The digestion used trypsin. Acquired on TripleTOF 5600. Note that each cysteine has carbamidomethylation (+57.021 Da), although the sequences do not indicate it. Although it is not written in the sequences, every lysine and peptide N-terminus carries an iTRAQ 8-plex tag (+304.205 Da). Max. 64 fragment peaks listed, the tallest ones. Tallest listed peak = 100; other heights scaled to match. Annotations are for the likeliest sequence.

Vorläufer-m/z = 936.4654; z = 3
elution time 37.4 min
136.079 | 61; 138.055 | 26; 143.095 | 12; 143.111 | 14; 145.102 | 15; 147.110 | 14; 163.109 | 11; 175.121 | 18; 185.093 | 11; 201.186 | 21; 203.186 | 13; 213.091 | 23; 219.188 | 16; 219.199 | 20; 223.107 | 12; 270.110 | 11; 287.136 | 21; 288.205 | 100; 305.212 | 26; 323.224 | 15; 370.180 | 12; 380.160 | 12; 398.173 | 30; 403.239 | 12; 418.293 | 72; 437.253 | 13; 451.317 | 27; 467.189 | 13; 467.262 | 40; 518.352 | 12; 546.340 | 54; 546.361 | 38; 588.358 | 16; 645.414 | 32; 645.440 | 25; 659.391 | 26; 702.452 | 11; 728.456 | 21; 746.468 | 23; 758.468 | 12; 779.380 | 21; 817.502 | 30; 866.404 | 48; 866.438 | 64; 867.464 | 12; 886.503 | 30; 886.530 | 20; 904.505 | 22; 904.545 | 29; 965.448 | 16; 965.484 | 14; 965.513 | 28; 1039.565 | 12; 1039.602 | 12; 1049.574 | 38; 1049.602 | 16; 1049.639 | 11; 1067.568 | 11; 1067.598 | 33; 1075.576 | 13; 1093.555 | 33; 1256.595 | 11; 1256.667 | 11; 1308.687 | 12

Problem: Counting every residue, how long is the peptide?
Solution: 22 residues.

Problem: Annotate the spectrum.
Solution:
175.121 → y1 +R
288.205 → y2 +L
866.438 → y7
965.513 → y8 +V
1093.555 → y9 +Q
418.293 → b1 +L
546.361 → b2 +Q
645.414 → b3 +V
746.468 → b4 +T
817.502 → b5 +A
904.545 → b6 +S
1067.598 → b7 +Y
728.456 → b4-H2O
886.530 → b6-H2O
1049.602 → b7-H2O
518.352 → a2
1039.602 → a7
270.110 → internal PDG
305.212 → cleaved tag

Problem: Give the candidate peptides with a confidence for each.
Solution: LQVTASYPDGQSYQVSYNVDLR
Estimated probability: 0.99

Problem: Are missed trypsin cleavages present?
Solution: No.

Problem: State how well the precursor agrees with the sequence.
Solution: Taking 936.4766 as the calculated m/z, the error equals -12.0 ppm.

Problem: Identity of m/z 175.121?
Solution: The identity of the m/z 175.121 peak is y1: the last residue (R), charge 1+.